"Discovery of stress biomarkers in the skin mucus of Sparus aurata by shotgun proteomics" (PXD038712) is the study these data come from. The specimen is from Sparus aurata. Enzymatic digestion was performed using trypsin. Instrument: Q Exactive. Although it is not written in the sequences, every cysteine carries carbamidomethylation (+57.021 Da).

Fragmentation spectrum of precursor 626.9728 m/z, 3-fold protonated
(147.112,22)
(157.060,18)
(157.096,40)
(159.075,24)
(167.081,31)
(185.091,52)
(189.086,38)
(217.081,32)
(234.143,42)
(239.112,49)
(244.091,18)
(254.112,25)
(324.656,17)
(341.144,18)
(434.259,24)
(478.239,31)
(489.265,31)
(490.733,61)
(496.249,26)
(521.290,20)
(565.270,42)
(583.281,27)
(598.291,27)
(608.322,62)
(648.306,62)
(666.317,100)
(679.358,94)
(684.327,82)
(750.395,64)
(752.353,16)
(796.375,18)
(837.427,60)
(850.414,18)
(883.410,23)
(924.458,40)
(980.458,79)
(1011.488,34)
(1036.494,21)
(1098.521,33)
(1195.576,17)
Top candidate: HTVSASTPSSSSAASSSISK (confident)
Modifications: none
Monoisotopic mass: 1877.8967 Da
Mass error: -0.0 ppm
Share of listed intensity explained: 70%
Bond coverage: 15 of 19
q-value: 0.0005
Protein: Phosphatidylinositol 4-phosphate 3-kinase C2 domain-containing subunit alpha (PIK3C2A, A0A671YHS2)
Location: 43-62
Protein's organism: Sparus aurata
Measured neutral mass: 1877.897 Da
Fragment annotation: 147.112 is y1; 157.096 is PS-CO internal; 159.075 is SA internal; 167.081 is PS-H2O internal; 185.091 is PS internal; 189.086 is ST internal; 234.143 is y2; 239.112 is b2; 434.259 is y4; 478.239 is b5-H2O; 496.249 is b5; 521.290 is y5; 565.270 is b6-H2O; 583.281 is b6; 598.291 is y13++; 608.322 is y6; 666.317 is b7-H2O; 679.358 is y7; 684.327 is b7; 750.395 is y8; 837.427 is y9; 924.458 is y10; 1011.488 is y11; 1098.521 is y12; 1195.576 is y13